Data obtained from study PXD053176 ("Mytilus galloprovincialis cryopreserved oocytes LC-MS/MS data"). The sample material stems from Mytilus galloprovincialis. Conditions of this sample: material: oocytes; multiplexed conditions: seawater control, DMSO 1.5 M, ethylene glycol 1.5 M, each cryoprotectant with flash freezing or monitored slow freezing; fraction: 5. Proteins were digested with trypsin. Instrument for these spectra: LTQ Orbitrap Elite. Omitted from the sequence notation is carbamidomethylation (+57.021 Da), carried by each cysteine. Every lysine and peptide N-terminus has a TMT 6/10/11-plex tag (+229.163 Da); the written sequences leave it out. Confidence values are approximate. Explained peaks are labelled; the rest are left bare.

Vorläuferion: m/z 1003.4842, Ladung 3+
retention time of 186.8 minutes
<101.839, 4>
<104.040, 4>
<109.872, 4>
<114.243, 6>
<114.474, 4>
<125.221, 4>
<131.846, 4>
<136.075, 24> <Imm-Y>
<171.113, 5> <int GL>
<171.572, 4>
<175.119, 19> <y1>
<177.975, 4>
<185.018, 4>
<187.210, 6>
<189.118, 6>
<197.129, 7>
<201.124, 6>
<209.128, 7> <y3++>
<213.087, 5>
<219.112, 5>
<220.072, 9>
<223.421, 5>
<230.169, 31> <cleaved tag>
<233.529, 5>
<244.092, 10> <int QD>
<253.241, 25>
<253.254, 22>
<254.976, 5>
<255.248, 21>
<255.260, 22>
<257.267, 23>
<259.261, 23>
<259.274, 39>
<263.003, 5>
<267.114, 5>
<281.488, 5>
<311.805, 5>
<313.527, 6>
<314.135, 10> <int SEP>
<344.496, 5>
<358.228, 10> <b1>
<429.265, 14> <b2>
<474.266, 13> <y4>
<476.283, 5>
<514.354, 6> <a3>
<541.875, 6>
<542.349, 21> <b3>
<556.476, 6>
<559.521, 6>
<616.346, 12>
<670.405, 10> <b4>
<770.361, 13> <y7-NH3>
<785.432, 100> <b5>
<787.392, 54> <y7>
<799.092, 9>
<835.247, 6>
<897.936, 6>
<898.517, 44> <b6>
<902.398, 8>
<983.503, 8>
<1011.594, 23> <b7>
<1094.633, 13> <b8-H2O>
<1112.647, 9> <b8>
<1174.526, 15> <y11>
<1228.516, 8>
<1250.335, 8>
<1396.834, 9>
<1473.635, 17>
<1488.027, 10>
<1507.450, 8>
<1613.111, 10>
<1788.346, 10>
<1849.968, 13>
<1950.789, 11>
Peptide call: QALQDLLTEYMNNAGNSEPSEGLER 0.99
Modifications: only the fixed ones
Chemical formula: C123[13C]4H203N34[15N]O47S
Precursor error: -2.9 ppm
Explained intensity: 48%
Bonds covered: 13 of 24
Taxon: Mytilus galloprovincialis
Measured neutral mass: 3007.431 Da
Order not fixed by the main ion series: E9-A14, G15-E18, P19-E21, L23-E24